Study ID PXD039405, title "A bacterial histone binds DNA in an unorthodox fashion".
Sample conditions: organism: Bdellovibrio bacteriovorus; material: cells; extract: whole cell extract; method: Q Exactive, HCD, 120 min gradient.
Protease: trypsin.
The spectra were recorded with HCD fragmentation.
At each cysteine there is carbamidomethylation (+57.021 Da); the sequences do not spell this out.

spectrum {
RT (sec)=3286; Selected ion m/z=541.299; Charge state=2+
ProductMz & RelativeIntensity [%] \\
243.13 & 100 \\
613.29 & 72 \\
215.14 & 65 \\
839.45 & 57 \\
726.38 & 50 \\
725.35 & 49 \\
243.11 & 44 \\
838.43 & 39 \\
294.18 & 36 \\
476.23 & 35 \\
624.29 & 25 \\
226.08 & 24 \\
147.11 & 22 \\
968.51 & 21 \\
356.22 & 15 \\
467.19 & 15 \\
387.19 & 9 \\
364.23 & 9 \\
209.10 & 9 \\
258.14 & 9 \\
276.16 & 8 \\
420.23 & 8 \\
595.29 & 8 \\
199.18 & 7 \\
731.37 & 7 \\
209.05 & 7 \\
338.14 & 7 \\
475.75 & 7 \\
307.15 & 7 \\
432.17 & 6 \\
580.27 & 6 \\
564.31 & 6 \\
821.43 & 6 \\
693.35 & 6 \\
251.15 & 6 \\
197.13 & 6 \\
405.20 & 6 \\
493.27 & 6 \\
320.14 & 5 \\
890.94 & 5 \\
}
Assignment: LEIIHAEEK
Estimated probability: 99%
Also possible: none
Mods: none; Chemical formula: C48H80N12O16; Monoisotopic mass: 1080.5815 Da; From protein: YchJ-like middle NTF2-like domain-containing protein (B9G79_12235, A0A1Z3N9Z3); Order not shown by the fragments: none
Assigned peaks: 147.11 = y1, 209.10 = internal HA, 215.14 = a2, 243.13 = b2, 251.15 = internal IH, 258.14 = y2-H2O, 276.16 = y2, 307.15 = y5++, 320.14 = internal HAE-H2O, 338.14 = internal HAE, 356.22 = b3, 364.23 = internal IIH, 387.19 = y3-H2O, 405.20 = y3, 420.23 = y7++, 467.19 = internal HAEE, 475.75 = y8-H2O++, 476.23 = y4, 493.27 = internal EIIH, 595.29 = y5-H2O, 613.29 = y5, 726.38 = y6, 839.45 = y7, 968.51 = y8